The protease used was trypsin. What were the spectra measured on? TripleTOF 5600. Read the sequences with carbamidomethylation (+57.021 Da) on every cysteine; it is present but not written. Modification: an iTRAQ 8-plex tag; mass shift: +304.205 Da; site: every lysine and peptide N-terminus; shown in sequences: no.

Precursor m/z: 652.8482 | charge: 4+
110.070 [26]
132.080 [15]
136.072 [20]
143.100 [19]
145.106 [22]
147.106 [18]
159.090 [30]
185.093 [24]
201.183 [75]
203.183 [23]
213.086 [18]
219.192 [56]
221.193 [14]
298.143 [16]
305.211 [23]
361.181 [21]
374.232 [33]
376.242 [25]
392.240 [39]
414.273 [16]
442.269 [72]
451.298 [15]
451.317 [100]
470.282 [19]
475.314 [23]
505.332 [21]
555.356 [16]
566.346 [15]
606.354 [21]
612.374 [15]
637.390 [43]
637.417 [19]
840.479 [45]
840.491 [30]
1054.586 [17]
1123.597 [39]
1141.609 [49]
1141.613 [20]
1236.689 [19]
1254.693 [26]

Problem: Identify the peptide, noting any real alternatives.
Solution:
1. HIGIDVN[Deamidated]SIVSEATTEWK, probability 0.90

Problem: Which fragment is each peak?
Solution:
mz,ion
451.317,y1
637.390,y2
442.269,b1
555.356,b2
612.374,b3
840.491,b5
470.282,b6^2+
1054.586,b7
1141.613,b8
1254.693,b9
1123.597,b8-18
1236.689,b9-18
414.273,a1
110.070,immonium H
159.090,immonium W
305.211,cleaved tag

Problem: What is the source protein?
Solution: Legume lectin domain-containing protein (Ahy_B09g098661, A0A444XRU7), residues 175 to 192.

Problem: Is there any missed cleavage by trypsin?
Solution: No, none.

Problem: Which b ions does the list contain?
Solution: b1, b2, b3, b5, b6, b7, b8 and b9.